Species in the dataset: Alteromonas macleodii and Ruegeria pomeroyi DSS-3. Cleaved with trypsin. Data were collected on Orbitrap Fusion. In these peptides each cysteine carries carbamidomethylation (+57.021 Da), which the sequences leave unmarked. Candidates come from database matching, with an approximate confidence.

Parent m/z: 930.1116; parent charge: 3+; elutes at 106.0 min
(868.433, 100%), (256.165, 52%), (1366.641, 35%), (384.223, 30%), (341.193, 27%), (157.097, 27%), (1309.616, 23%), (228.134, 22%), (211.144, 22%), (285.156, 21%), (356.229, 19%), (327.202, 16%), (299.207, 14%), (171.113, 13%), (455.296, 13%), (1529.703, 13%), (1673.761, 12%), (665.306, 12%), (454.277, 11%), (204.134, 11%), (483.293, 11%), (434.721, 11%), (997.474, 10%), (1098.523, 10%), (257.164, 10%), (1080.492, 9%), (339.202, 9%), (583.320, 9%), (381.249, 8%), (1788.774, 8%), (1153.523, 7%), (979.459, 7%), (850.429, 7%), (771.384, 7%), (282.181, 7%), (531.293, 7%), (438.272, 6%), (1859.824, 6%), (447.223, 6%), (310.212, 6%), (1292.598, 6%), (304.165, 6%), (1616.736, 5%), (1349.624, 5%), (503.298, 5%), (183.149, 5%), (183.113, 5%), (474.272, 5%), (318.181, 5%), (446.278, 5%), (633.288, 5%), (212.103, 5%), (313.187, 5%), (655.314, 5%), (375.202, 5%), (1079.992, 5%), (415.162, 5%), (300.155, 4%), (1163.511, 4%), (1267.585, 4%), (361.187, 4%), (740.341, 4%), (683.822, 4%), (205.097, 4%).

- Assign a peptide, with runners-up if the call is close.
  GVVAGVFGLEADGSYGPNTEPGMELHGK
Certainty: 0.99
Other contenders: none found

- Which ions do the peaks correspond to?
  868.433  y(8)
256.165  b(3)
1366.641  y(13)
384.223  b(5)
341.193  y(3)
157.097  b(2)
1309.616  y(12)
228.134  int VAG
356.229  a(5)
327.202  b(4)
299.207  a(4)
171.113  int VA
455.296  a(6)
1529.703  y(14)
1673.761  y(16)
665.306  int PGMELH
454.277  y(4)
204.134  y(2)
483.293  b(6)
434.721  y(8)(2+)
997.474  y(9)
1098.523  y(10)
1080.492  y(21)(2+)+i
583.320  y(5)
1788.774  y(17)
1153.523  y(22)(2+)
979.459  y(9)-H2O
850.429  y(8)-H2O
771.384  y(7)
1859.824  y(18)
447.223  int FGLE
1292.598  y(12)-NH3
304.165  int GVF
1616.736  y(15)
1349.624  y(13)-NH3
318.181  int FGL
212.103  int PN
655.314  y(12)(2+)
375.202  int AGVF
1079.992  y(21)(2+)
415.162  int EPGM
300.155  int GLE
361.187  int GVFG
683.822  y(13)(2+)
205.097  int FG

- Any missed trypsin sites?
  Zero missed sites.

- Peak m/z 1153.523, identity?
  The peak at m/z 1153.523 belongs to y(22)(2+), i.e. the last 22 residues (FGLEADGSYGPNTEPGMELHGK), charge 2+.

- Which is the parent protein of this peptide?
  Electron transfer flavoprotein-ubiquinone oxidoreductase (SPO0316, Q5LXA0, Ruegeria pomeroyi), residues 152 to 179.

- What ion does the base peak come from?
  The ion y(8) accounts for m/z 868.433: the last 8 residues (PGMELHGK), charge 1+.